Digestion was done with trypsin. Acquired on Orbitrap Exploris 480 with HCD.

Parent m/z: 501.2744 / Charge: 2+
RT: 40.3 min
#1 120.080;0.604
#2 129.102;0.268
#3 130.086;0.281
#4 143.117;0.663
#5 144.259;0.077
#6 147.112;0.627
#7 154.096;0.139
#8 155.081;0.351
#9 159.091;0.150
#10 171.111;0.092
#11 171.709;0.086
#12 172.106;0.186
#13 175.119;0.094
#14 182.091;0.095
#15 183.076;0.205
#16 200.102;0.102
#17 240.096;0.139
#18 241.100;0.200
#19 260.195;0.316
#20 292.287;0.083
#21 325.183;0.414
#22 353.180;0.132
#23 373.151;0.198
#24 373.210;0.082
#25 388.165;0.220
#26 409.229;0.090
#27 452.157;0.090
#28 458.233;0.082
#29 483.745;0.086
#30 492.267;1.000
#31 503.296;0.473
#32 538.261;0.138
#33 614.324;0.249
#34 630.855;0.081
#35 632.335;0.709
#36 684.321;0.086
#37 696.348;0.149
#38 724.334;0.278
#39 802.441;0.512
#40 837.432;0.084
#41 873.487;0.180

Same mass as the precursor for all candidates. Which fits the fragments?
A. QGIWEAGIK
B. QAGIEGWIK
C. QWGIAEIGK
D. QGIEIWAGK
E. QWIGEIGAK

B, namely QAGIEGWIK. Totals of matched b and y ions: 3 for A, 7 for B, 2 for C, 2 for D and 2 for E.

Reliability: near certain
What each peak is: {"precursor-H2O^2+": 492.267, "y5": 632.335, "internal GI-CO": 143.117, "y1": 147.112, "y7": 802.441, "y4": 503.296, "y2": 260.195, "y1-NH3": 130.086, "b7-H2O": 724.334, "y1-H2O": 129.102, "y5-H2O": 614.324, "b2-NH3": 183.076, "internal EGW": 373.151, "a2": 172.106, "Imm-W": 159.091, "b3-NH3": 240.096, "b6-H2O": 538.261, "b4-NH3": 353.180, "b2": 200.102, "b2-H2O": 182.091, "internal GI": 171.111, "y6^2+": 373.210}